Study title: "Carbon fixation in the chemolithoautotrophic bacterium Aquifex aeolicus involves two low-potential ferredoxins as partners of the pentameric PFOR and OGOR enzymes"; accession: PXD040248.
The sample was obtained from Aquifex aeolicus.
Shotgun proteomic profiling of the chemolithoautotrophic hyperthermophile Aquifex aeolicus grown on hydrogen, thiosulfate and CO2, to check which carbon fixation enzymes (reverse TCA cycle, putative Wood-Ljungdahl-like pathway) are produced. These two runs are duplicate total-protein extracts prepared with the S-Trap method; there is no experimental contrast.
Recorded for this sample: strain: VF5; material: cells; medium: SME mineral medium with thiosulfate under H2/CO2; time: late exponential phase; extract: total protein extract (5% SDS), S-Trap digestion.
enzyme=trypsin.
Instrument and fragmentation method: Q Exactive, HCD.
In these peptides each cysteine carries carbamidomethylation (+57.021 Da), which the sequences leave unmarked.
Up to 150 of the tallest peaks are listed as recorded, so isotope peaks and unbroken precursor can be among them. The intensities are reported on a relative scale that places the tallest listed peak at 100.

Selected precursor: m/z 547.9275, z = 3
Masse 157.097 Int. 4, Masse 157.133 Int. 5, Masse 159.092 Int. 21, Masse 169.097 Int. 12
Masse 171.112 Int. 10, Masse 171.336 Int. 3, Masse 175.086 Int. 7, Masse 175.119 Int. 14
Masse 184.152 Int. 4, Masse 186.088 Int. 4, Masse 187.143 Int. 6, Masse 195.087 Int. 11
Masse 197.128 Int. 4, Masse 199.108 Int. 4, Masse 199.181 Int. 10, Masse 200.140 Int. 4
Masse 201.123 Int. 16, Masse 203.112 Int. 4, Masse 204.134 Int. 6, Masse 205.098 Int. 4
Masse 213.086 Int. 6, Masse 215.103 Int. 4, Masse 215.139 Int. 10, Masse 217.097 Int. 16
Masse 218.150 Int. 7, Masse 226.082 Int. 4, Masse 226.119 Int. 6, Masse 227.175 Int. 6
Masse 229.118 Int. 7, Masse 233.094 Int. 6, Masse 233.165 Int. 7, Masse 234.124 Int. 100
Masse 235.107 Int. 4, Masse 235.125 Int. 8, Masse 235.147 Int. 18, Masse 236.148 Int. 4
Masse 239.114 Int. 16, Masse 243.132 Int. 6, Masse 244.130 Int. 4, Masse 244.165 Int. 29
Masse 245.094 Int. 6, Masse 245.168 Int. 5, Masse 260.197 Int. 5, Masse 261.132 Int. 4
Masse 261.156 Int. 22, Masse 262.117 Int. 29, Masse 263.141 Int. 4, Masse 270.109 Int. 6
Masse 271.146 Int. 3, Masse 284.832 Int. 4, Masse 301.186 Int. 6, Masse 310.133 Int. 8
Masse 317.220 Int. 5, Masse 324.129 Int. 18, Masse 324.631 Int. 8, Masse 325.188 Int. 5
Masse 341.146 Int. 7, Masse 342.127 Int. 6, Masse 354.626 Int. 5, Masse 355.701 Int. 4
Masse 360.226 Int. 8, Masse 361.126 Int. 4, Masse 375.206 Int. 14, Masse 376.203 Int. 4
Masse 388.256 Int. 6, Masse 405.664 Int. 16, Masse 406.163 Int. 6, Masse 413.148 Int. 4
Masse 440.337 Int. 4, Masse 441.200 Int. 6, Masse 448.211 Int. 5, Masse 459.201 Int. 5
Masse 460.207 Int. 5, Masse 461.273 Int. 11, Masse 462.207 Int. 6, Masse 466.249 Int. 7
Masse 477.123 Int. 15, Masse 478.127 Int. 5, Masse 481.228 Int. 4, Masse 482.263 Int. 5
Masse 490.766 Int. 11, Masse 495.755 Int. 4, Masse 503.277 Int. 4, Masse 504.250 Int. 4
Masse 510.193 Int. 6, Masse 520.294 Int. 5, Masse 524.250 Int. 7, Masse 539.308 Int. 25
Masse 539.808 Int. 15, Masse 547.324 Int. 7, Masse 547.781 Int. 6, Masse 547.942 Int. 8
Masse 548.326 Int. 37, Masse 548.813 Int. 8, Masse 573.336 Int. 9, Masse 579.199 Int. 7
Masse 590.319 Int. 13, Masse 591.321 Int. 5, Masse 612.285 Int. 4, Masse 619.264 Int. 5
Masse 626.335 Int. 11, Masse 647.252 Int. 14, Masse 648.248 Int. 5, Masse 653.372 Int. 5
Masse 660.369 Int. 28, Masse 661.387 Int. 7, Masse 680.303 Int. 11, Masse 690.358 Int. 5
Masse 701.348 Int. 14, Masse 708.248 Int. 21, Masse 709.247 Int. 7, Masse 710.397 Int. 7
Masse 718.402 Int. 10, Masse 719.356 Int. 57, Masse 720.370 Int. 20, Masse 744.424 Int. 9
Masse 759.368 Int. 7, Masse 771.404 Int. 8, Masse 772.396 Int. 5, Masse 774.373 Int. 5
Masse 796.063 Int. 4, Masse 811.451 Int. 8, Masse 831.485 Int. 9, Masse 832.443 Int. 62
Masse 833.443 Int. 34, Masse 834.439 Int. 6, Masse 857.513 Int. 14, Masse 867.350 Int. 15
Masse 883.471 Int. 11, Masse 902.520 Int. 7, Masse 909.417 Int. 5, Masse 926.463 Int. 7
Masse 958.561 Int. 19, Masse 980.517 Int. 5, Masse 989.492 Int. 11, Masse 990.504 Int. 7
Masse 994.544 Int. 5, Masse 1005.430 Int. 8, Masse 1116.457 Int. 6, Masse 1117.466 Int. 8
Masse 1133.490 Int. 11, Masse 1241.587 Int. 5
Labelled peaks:
- imm. W, 159.092
- b2, 169.097
- y2-H2O, 200.140
- y2-NH3, 201.123
- y2, 218.150
- y3, 317.220
- y8^2+, 355.701
- y4, 388.256
- y15^3+, 524.250
- y12-H2O^2+, 612.285
- y7, 653.372
- y8, 710.397
- y9, 811.451
- y10, 926.463
- b11, 1117.466
- y12, 1241.587
Best candidate: APTMEWDTGAGHAVAK
Confidence: 90%
Modified residues: none
Molecular formula: C71H108N20O23S
Precursor mass error: -0.6 ppm
Bonds covered: 11 of 15
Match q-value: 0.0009
Protein: 3'(2'),5'-bisphosphate nucleotidase CysQ (cysQ, O66669)
Precursor neutral mass: 1640.761 Da